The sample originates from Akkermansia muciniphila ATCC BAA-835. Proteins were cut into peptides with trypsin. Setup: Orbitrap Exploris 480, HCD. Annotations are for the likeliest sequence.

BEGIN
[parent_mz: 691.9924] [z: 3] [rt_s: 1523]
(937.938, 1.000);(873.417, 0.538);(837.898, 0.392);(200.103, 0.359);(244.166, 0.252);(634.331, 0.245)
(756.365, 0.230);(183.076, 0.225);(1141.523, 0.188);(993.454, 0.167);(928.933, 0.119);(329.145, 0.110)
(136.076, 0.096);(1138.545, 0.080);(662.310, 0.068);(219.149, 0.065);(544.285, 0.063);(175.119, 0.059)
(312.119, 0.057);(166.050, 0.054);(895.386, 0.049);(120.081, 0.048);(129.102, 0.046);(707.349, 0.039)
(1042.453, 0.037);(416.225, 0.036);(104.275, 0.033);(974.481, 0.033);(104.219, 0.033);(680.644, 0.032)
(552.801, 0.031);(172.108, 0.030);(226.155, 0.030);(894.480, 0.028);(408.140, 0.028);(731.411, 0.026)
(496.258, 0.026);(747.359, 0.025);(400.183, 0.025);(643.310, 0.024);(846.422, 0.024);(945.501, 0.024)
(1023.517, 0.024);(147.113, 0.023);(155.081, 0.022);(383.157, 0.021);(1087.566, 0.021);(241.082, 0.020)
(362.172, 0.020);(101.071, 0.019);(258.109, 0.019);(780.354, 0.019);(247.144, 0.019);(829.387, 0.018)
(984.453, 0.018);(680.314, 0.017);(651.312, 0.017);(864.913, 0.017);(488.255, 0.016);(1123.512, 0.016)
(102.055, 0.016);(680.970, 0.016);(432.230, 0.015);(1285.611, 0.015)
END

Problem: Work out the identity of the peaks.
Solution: 175.119: y_1 | 544.285: y_5 | 707.349: y_6 | 432.230: y_7²⁺ | 496.258: y_8²⁺ | 552.801: y_9²⁺ | 634.331: y_10²⁺ | 756.365: y_12²⁺ | 837.898: y_13²⁺ | 873.417: y_14²⁺ | 937.938: y_15²⁺ | 200.103: b_2 | 329.145: b_3 | 400.183: b_4 | 846.422: y_7-NH3 | 974.481: y_8-NH3 | 1087.566: y_9-NH3 | 747.359: y_12-H2O²⁺ | 829.387: y_13-NH3²⁺ | 928.933: y_15-H2O²⁺ | 993.454: y_16-NH3²⁺ | 183.076: b_2-NH3 | 312.119: b_3-NH3 | 383.157: b_4-NH3 | 172.108: a_2 | 258.109: int(QE) | 408.140: int(YED) | 101.071: imm Q | 102.055: imm E | 136.076: imm Y

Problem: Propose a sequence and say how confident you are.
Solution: AQEAYEDYLQRYPNSAR
Assignment confidence: firm, 99%
Probable second peptide in the scan: VFDEYMLKDPK/2 at m/z 692.85, with 147.113: y_1 | 244.166: y_2 | 247.144: b_2 | 362.172: b_3 | 731.411: y_6 | 894.480: y_7 | 1023.517: y_8 | 1138.545: y_9 | 1141.523: b_9 | 1285.611: y_10